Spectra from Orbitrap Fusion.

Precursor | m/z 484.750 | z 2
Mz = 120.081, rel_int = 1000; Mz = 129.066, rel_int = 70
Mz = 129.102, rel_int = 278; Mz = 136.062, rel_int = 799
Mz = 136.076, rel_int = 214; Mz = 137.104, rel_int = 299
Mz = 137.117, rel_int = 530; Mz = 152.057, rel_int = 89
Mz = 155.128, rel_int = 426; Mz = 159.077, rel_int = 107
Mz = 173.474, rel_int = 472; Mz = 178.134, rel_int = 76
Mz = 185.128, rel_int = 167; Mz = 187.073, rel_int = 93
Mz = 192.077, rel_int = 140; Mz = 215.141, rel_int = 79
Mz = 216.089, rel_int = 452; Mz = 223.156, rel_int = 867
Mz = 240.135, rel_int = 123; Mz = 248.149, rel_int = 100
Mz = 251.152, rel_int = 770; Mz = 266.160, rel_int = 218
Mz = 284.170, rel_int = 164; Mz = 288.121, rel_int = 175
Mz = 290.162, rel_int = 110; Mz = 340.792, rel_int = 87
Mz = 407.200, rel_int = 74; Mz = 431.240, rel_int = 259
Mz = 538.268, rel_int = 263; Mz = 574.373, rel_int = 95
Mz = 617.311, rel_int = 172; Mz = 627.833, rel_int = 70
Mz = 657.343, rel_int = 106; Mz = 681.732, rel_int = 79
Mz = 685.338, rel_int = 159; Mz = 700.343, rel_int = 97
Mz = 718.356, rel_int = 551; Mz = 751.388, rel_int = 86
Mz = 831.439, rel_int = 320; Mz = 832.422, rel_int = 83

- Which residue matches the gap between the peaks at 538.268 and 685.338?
  For a gap of 147.070, the match is phenylalanine (F), with residue mass 147.068.

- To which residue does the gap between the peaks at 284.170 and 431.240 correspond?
  The residue matching the gap of 147.070 is phenylalanine (F), residue mass 147.068.

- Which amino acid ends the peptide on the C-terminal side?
  Lysine (K).

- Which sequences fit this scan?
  {"HLTGEFEK[+8.0142]": "high"}

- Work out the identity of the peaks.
    120.081 imm F
  137.117 y1-H2O
  155.128 y1
  159.077 int TG
  187.073 int GE
  215.141 int LT
  223.156 a2
  251.152 b2
  266.160 y2-H2O
  284.170 y2
  288.121 int TGE
  431.240 y3
  538.268 b5
  617.311 y5
  657.343 a6
  685.338 b6
  700.343 y6-H2O
  718.356 y6
  831.439 y7